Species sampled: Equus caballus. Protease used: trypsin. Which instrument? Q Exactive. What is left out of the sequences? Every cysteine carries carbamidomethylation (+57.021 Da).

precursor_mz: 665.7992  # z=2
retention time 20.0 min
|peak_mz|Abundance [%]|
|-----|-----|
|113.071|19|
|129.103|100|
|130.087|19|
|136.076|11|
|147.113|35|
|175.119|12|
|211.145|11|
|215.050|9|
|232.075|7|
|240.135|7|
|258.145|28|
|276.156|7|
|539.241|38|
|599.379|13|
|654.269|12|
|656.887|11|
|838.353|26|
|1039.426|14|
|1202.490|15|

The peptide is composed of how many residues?
11 residues in total.

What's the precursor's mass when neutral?
(m/z − 1.00728) × 2 = 1329.584 Da.

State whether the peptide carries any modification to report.
Yes. Reportable: deamidation on N7.

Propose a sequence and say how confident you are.
KYSNPSN[+0.9840]CFGR (near certain)

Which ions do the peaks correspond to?
immonium Y	136.076
y(1)	175.119
y(4)	539.241
y(5)	654.269
y(7)	838.353
y(9)	1039.426
y(10)	1202.490

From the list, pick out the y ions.
y1, y4, y5, y7, y9 and y10.